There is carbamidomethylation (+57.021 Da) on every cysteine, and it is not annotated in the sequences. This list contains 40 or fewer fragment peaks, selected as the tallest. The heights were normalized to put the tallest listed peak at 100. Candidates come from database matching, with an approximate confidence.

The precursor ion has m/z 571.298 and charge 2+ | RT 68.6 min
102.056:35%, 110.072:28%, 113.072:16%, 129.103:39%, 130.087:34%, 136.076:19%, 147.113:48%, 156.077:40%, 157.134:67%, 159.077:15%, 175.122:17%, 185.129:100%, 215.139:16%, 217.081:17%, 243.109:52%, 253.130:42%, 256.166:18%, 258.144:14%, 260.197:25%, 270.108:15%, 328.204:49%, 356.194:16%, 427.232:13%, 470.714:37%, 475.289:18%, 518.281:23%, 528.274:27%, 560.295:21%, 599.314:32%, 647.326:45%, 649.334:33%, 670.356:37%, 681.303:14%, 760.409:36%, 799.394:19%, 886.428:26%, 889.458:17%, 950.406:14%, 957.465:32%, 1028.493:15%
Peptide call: LAASEAATAISH
Conf.: very high
Other contenders: none
Modifications: none | Formula: C48H80N14O18 | Calculated monoisotopic mass: 1140.5775 Da | Cleavages seen: 11 of 11 | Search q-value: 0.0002 | Source protein: Short-chain specific acyl-CoA dehydrogenase, mitochondrial (ACADS, P16219) | Location: 350-361 | Protein's organism: Homo sapiens | Neutral mass: 1140.581 Da
Labelled peaks:
| m/z | ion |
|---|---|
| 185.129 | b2 |
| 157.134 | a2 |
| 243.109 | y2 |
| 156.077 | y1 |
| 670.356 | y7 |
| 102.056 | immonium E |
| 957.465 | y10 |
| 599.314 | y6 |
| 110.072 | immonium H |
| 528.274 | y5 |
| 886.428 | y9 |
| 799.394 | y8 |
| 256.166 | b3 |
| 217.081 | int. SE |
| 356.194 | y3 |
| 1028.493 | y11 |
| 159.077 | int. AS |
| 427.232 | y4 |

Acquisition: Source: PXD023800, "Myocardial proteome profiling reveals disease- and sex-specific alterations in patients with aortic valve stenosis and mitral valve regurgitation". Sample from Homo sapiens. Experimental condition: run type: pooled QC; method: Q Exactive HF-X, label-free data-dependent acquisition, unfractionated. Proteins were proteolysed with trypsin. For these spectra the fragmentation method was HCD.